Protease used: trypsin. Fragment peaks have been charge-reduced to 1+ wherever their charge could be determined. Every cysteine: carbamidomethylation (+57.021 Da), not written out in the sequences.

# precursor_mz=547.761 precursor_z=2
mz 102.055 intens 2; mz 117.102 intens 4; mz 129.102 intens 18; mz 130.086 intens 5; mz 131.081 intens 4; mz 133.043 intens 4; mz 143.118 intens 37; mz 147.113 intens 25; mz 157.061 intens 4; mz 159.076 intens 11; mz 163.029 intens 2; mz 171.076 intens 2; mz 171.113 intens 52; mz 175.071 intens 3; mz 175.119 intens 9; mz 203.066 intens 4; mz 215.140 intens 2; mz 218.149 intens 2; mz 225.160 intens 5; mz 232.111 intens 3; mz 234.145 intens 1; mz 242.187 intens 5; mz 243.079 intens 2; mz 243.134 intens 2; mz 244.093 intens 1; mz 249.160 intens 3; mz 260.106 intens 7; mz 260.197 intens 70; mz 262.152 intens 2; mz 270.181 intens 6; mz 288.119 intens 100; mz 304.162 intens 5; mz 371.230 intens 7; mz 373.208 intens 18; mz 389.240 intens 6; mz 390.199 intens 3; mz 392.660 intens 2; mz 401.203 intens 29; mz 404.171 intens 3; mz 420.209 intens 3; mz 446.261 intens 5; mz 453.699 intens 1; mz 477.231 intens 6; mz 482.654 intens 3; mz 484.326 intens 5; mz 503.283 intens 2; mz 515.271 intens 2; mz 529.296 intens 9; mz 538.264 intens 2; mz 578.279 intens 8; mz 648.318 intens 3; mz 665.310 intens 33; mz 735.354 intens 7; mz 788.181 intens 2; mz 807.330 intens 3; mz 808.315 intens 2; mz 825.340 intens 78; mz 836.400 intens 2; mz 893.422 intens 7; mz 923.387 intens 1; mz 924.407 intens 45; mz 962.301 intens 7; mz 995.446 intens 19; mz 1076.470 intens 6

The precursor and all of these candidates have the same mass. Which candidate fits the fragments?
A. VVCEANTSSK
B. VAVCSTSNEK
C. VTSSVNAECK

B; VAVCSTSNEK.

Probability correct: 99%
Peak assignments:
immonium E: 102.06
y1-18: 129.10
y1-17: 130.09
immonium C(cam): 133.04
a2: 143.12
y1: 147.11
b2: 171.11
internal VC-28: 232.11
a3: 242.19
internal NE: 244.09
internal VC: 260.11
b3: 270.18
y3: 390.20
y7-18^2: 404.17
y8-18^2: 453.70
y4: 477.23
y5: 578.28
y6: 665.31
y7-18: 807.33
y7-17: 808.32
y7: 825.34
y8: 924.41
y9: 995.45